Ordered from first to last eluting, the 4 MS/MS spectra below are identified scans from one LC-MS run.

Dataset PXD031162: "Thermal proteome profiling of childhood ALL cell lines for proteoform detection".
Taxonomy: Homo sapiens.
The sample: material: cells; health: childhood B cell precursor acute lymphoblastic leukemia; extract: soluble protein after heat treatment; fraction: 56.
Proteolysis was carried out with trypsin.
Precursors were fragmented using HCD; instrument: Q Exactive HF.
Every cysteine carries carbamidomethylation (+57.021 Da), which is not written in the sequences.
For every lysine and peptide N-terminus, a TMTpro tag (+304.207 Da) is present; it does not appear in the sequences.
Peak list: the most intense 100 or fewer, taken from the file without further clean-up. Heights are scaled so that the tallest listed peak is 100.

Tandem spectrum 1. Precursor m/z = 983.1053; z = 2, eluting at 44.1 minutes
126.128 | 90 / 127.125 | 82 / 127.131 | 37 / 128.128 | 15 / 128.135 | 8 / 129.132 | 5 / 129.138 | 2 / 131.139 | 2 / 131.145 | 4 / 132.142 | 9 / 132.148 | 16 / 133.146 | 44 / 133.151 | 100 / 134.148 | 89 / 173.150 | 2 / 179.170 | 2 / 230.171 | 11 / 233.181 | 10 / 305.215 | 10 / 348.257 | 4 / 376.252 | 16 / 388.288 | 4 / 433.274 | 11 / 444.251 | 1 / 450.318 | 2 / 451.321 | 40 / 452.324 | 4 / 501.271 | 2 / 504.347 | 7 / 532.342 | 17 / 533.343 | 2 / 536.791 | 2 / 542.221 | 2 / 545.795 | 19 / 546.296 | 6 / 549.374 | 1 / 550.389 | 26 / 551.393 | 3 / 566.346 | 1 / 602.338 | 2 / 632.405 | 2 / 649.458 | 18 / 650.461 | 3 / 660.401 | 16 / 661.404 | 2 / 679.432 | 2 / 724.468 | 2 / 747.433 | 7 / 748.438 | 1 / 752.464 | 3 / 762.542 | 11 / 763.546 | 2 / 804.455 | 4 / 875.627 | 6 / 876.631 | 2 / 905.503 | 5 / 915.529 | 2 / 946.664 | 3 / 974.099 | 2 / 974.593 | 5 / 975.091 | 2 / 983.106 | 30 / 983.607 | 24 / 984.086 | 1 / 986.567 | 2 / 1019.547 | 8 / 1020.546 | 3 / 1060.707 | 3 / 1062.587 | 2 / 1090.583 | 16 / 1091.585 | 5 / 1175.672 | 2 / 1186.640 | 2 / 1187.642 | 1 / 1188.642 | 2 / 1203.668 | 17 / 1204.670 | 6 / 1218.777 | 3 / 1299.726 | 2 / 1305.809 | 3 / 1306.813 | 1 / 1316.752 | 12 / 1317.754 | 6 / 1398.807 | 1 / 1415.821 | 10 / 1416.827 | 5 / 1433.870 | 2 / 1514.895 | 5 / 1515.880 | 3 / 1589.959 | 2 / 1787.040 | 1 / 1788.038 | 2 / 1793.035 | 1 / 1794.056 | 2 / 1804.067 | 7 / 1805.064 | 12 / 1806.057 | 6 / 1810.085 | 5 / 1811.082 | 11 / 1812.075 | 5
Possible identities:
1) AGVQSGTNALLVVK | confident
Molecular formula: C75[13C]14H155N19[15N]4O25
Matched peaks: 451.321 [y1] | 550.389 [y2] | 649.458 [y3] | 762.542 [y4] | 875.627 [y5] | 946.664 [y6] | 1060.707 [y7] | 1218.777 [y9] | 1305.809 [y10] | 1433.870 [y11] | 1589.959 [y13] | 376.252 [b1] | 433.274 [b2] | 532.342 [b3] | 660.401 [b4] | 747.433 [b5] | 804.455 [b6] | 905.503 [b7] | 1019.547 [b8] | 1090.583 [b9] | 1203.668 [b10] | 1316.752 [b11] | 1415.821 [b12] | 1514.895 [b13] | 1186.640 [b10-NH3] | 1299.726 [b11-NH3] | 348.257 [a1] | 504.347 [a3] | 632.405 [a4] | 1062.587 [a9] | 1175.672 [a10] | 974.099 [precursor-H2O²⁺] | 974.593 [precursor-NH3²⁺] | 983.106 [precursor²⁺] | 305.215 [tag ion] | 126.128 [tag reporter] | 127.125 [tag reporter] | 127.131 [tag reporter] | 128.128 [tag reporter] | 128.135 [tag reporter] | 129.132 [tag reporter] | 129.138 [tag reporter] | 131.139 [tag reporter] | 131.145 [tag reporter] | 132.142 [tag reporter] | 132.148 [tag reporter] | 133.146 [tag reporter] | 133.151 [tag reporter] | 134.148 [tag reporter] | 452.324 [y1 M+1] | 533.343 [b3 M+1] | 551.393 [y2 M+1] | 650.461 [y3 M+1] | 661.404 [b4 M+1] | 748.438 [b5 M+1] | 763.546 [y4 M+1] | 876.631 [y5 M+1] | 975.091 [precursor-NH3²⁺ M+1] | 983.607 [precursor²⁺ M+1] | 1020.546 [b8 M+1] | 1091.585 [b9 M+1] | 1187.642 [b10-NH3 M+1] | 1188.642 [b10-NH3 M+2] | 1204.670 [b10 M+1] | 1306.813 [y10 M+1] | 1317.754 [b11 M+1] | 1416.827 [b12 M+1]

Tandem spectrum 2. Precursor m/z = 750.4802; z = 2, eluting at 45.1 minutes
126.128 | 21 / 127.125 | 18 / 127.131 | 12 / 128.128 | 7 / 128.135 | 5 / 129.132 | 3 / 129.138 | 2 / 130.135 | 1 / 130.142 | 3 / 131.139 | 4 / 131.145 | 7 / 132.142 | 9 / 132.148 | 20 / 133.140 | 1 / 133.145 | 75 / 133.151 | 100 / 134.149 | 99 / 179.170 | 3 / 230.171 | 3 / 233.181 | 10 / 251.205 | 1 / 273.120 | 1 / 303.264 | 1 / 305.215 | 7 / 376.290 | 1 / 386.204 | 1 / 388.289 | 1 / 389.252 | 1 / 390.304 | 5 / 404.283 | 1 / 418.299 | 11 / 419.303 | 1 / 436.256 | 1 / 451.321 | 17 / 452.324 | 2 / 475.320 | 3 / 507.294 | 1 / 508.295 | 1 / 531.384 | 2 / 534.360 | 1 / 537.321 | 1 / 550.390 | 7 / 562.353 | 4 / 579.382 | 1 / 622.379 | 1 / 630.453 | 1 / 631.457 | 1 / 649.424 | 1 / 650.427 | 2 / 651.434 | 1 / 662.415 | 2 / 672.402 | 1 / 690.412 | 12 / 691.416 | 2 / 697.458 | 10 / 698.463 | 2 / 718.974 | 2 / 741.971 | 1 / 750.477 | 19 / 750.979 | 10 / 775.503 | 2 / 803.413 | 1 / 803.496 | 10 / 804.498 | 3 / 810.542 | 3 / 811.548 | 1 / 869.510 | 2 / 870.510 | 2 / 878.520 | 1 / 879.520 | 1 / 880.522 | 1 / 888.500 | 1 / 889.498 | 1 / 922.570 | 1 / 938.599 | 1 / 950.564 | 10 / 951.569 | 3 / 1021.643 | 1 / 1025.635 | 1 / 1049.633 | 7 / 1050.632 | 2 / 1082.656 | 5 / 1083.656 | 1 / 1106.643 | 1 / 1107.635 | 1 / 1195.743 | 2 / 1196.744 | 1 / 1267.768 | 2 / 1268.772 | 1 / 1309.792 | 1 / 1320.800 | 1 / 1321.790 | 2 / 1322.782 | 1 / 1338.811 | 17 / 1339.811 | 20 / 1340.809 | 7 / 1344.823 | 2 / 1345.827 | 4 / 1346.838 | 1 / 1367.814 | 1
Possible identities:
1) LGSQIFVK | confident
Molecular formula: C58[13C]14H120N12[15N]4O17
Matched peaks: 451.321 [y1] | 550.390 [y2] | 697.458 [y3] | 810.542 [y4] | 938.599 [y5] | 1025.635 [y6] | 1082.656 [y7] | 418.299 [b1] | 475.320 [b2] | 562.353 [b3] | 690.412 [b4] | 803.496 [b5] | 950.564 [b6] | 1049.633 [b7] | 672.402 [b4-H2O] | 390.304 [a1] | 534.360 [a3] | 662.415 [a4] | 775.503 [a5] | 922.570 [a6] | 1021.643 [a7] | 750.477 [precursor²⁺] | 273.120 [internal GSQ] | 386.204 [internal GSQI] | 305.215 [tag ion] | 126.128 [tag reporter] | 127.125 [tag reporter] | 127.131 [tag reporter] | 128.128 [tag reporter] | 128.135 [tag reporter] | 129.132 [tag reporter] | 129.138 [tag reporter] | 130.135 [tag reporter] | 130.142 [tag reporter] | 131.139 [tag reporter] | 131.145 [tag reporter] | 132.142 [tag reporter] | 132.148 [tag reporter] | 133.140 [tag reporter] | 133.145 [tag reporter] | 133.151 [tag reporter] | 134.149 [tag reporter] | 419.303 [b1 M+1] | 452.324 [y1 M+1] | 691.416 [b4 M+1] | 698.463 [y3 M+1] | 750.979 [precursor²⁺ M+1] | 804.498 [b5 M+1] | 811.548 [y4 M+1] | 951.569 [b6 M+1] | 1050.632 [b7 M+1] | 1083.656 [y7 M+1]

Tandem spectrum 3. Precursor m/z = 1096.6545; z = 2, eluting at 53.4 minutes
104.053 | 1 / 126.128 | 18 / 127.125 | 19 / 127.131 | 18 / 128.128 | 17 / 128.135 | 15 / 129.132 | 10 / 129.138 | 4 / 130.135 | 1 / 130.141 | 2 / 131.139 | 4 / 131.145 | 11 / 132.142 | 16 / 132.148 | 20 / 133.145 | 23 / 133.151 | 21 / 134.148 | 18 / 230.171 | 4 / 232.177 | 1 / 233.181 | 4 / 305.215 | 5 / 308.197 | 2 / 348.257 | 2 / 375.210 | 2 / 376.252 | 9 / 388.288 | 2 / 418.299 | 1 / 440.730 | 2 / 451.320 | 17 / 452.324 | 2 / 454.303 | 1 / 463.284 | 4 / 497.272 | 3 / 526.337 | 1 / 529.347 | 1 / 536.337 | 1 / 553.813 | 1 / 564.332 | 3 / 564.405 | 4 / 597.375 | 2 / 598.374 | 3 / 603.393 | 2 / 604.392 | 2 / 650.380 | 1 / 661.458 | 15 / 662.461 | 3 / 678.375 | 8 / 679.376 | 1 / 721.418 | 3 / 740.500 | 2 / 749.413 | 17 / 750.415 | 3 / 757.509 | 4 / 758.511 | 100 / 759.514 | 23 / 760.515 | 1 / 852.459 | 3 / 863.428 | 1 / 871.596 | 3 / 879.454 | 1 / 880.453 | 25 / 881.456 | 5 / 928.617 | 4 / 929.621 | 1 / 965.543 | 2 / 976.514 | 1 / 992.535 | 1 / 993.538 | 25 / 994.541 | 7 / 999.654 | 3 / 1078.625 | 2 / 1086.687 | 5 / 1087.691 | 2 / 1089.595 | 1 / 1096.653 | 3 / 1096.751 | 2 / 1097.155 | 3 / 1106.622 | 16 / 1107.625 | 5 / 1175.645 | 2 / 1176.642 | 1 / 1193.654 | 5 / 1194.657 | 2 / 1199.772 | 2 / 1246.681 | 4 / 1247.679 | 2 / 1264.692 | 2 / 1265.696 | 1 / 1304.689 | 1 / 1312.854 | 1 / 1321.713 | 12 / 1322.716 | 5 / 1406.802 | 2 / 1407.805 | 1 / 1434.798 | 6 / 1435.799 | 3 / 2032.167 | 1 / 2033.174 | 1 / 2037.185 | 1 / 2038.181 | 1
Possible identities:
1) ASTNAMLISAGLPPLK | confident
Molecular formula: C86[13C]14H172N20[15N]4O27S
Matched peaks: 451.320 [y1] | 564.405 [y2] | 661.458 [y3] | 758.511 [y4] | 871.596 [y5] | 928.617 [y6] | 999.654 [y7] | 1086.687 [y8] | 1199.772 [y9] | 1312.854 [y10] | 376.252 [b1] | 463.284 [b2] | 564.332 [b3] | 678.375 [b4] | 749.413 [b5] | 880.453 [b6] | 993.538 [b7] | 1106.622 [b8] | 1193.654 [b9] | 1264.692 [b10] | 1321.713 [b11] | 1434.798 [b12] | 740.500 [y4-H2O] | 863.428 [b6-NH3] | 976.514 [b7-NH3] | 1089.595 [b8-NH3] | 1175.645 [b9-H2O] | 1246.681 [b10-H2O] | 1304.689 [b11-NH3] | 348.257 [a1] | 536.337 [a3] | 650.380 [a4] | 721.418 [a5] | 852.459 [a6] | 965.543 [a7] | 1078.625 [a8] | 1406.802 [a12] | 1096.653 [precursor²⁺] | 308.197 [internal LPP] | 104.053 [imm M] | 305.215 [tag ion] | 126.128 [tag reporter] | 127.125 [tag reporter] | 127.131 [tag reporter] | 128.128 [tag reporter] | 128.135 [tag reporter] | 129.132 [tag reporter] | 129.138 [tag reporter] | 130.135 [tag reporter] | 130.141 [tag reporter] | 131.139 [tag reporter] | 131.145 [tag reporter] | 132.142 [tag reporter] | 132.148 [tag reporter] | 133.145 [tag reporter] | 133.151 [tag reporter] | 134.148 [tag reporter] | 452.324 [y1 M+1] | 662.461 [y3 M+1] | 679.376 [b4 M+1] | 750.415 [b5 M+1] | 759.514 [y4 M+1] | 760.515 [y4 M+2] | 881.456 [b6 M+1] | 929.621 [y6 M+1] | 994.541 [b7 M+1] | 1087.691 [y8 M+1] | 1097.155 [precursor²⁺ M+1] | 1107.625 [b8 M+1] | 1176.642 [b9-H2O M+1] | 1194.657 [b9 M+1] | 1247.679 [b10-H2O M+1] | 1265.696 [b10 M+1] | 1322.716 [b11 M+1] | 1407.805 [a12 M+1] | 1435.799 [b12 M+1]

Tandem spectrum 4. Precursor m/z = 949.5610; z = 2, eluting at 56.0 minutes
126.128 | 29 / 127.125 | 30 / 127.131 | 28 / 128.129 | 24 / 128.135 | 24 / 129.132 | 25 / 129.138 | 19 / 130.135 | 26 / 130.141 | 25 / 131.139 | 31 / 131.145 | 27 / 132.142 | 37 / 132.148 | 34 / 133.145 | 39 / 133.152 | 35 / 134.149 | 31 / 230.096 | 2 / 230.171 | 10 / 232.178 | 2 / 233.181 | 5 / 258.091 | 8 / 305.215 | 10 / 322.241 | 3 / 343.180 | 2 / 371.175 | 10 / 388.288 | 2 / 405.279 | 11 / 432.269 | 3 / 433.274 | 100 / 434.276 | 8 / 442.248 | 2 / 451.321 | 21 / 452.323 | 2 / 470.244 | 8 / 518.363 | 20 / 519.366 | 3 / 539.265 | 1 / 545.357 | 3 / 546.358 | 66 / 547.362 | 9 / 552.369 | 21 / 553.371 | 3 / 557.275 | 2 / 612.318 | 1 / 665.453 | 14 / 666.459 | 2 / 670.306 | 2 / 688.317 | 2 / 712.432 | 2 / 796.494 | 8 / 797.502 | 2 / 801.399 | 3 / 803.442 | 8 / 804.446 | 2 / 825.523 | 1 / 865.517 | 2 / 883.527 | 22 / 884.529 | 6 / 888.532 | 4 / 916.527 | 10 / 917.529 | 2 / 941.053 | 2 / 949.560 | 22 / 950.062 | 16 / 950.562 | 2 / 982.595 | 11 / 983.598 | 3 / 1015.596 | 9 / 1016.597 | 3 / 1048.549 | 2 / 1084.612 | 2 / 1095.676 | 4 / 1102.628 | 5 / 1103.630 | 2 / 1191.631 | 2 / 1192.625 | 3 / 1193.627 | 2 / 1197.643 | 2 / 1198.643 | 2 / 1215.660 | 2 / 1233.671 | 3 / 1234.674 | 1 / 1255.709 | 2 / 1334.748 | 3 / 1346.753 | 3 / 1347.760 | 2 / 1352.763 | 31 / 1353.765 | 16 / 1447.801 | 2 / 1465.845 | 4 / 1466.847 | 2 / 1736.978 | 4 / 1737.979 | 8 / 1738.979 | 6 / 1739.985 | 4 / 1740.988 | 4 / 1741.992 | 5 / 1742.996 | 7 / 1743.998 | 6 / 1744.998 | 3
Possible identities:
1) QIPCIVSMLTK | confident
Molecular formula: C72[13C]14H150N16[15N]4O22S2
Matched peaks: 451.321 [y1] | 552.369 [y2] | 665.453 [y3] | 796.494 [y4] | 883.527 [y5] | 982.595 [y6] | 1095.676 [y7] | 1255.709 [y8] | 1352.763 [y9] | 1465.845 [y10] | 433.274 [b1] | 546.358 [b2] | 803.442 [b4] | 916.527 [b5] | 1015.596 [b6] | 1102.628 [b7] | 1233.671 [b8] | 1346.753 [b9] | 1447.801 [b10] | 865.517 [y5-H2O] | 1334.748 [y9-H2O] | 1084.612 [b7-H2O] | 1215.660 [b8-H2O] | 405.279 [a1] | 518.363 [a2] | 888.532 [a5] | 941.053 [precursor-NH3²⁺] | 949.560 [precursor²⁺] | 230.096 [internal PC-CO] | 258.091 [internal PC] | 371.175 [internal IPC] | 470.244 [internal PCIV] | 557.275 [internal PCIVS] | 688.317 [internal PCIVSM] | 305.215 [tag ion] | 126.128 [tag reporter] | 127.125 [tag reporter] | 127.131 [tag reporter] | 128.129 [tag reporter] | 128.135 [tag reporter] | 129.132 [tag reporter] | 129.138 [tag reporter] | 130.135 [tag reporter] | 130.141 [tag reporter] | 131.139 [tag reporter] | 131.145 [tag reporter] | 132.142 [tag reporter] | 132.148 [tag reporter] | 133.145 [tag reporter] | 133.152 [tag reporter] | 134.149 [tag reporter] | 434.276 [b1 M+1] | 452.323 [y1 M+1] | 519.366 [a2 M+1] | 547.362 [b2 M+1] | 553.371 [y2 M+1] | 666.459 [y3 M+1] | 797.502 [y4 M+1] | 804.446 [b4 M+1] | 884.529 [y5 M+1] | 917.529 [b5 M+1] | 950.062 [precursor²⁺ M+1] | 950.562 [precursor²⁺ M+2] | 983.598 [y6 M+1] | 1016.597 [b6 M+1] | 1103.630 [b7 M+1] | 1234.674 [b8 M+1] | 1347.760 [b9 M+1] | 1353.765 [y9 M+1] | 1466.847 [y10 M+1]